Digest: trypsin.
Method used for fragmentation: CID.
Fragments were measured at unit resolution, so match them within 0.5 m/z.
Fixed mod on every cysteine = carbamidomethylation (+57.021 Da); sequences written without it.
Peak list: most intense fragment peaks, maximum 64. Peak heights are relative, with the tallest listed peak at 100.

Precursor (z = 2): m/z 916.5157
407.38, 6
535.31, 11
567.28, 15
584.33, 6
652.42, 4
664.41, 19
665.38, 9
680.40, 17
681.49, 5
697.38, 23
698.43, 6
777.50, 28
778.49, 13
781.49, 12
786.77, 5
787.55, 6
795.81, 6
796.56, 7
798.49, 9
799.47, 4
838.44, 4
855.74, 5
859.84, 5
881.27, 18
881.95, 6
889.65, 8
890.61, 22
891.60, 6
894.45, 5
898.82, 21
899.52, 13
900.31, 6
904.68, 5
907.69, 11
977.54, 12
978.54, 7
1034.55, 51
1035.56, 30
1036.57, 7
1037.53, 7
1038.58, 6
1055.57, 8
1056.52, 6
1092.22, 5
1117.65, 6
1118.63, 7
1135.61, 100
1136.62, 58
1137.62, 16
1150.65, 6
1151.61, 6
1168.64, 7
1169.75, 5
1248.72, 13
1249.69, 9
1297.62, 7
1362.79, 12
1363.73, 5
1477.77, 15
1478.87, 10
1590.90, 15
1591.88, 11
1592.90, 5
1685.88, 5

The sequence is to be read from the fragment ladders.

Taking the precursor at m/z 916.5157 with its charge of 2+, we get a neutral mass of 1831.017 Da.

y series read C-terminus first; origin at water plus a proton (19.018):
y ion 407.38: +388.36 = a gap, not read here
y ion 535.31: +127.93 = K/Q
y ion 664.41: +129.10 = E
y ion 777.50: +113.09 = L/I
y ion 890.61: +113.11 = L/I
y ion 977.54: +86.93 = S
y ion 1034.55: +57.01 = G
y ion 1135.61: +101.06 = T
y ion 1248.72: +113.11 = L/I
y ion 1362.79: +114.07 = N
y ion 1477.77: +114.98 = D
y ion 1590.90: +113.13 = L/I
Interval from the last y ion to the full peptide (MH+): 241.12 = a mass that would fit K/Q + L/I

b ions read from the N-terminal end; the starting point is a proton (1.007):
b ion 584.33: +583.32 = a gap, not read here
b ion 697.38: +113.05 = L/I
b ion 798.49: +101.11 = T
b ion 1055.57: +257.08 = a mass that would fit A + W, or C(+57.02) + P, or E + K/Q, or R + T
b ion 1168.64: +113.07 = L/I
b ion 1297.62: +128.98 = E
b ion 1685.88: +388.26 = a gap, not read here
Subtracting water and the last b ion from MH+: 128.13 = K/Q

Across the two ladders, b 1685.88 to the complement of y 407.38: 260.23 = a mass that would fit E + M, or F + L/I, or L/I + M(+15.99), or P + Y

These singly charged ions give only part of the sequence: [241.12 Da]LDNLTGSLLE(K/Q)[260.23 Da](K/Q). Each L may be isoleucine.

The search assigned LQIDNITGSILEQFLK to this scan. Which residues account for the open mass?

Gap 241.12 -> LQ (241.143)
Gap 260.23 -> FL (260.152)
The whole peptide comes to 1831.009 Da, against 1831.017 measured.

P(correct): 99%
Peak identities:
407.38 y3
535.31 y4
567.28 b5-NH3
584.33 b5
664.41 y5
665.38 y5+i
680.40 b6-NH3
681.49 b6-NH3+i
697.38 b6
698.43 b6+i
777.50 y6
778.49 y6+i
781.49 b7-NH3
798.49 b7
799.47 b7+i
838.44 b8-NH3
890.61 y7
891.60 y7+i
907.69 prec-H2O²⁺
977.54 y8
978.54 y8+i
1034.55 y9
1035.56 y9+i
1037.53 b10-H2O
1055.57 b10
1056.52 b10+i
1117.65 y10-H2O
1118.63 y10-NH3
1135.61 y10
1136.62 y10+i
1150.65 b11-H2O
1168.64 b11
1169.75 b11+i
1248.72 y11
1249.69 y11+i
1297.62 b12
1362.79 y12
1363.73 y12+i
1477.77 y13
1478.87 y13+i
1590.90 y14
1591.88 y14+i
1685.88 b15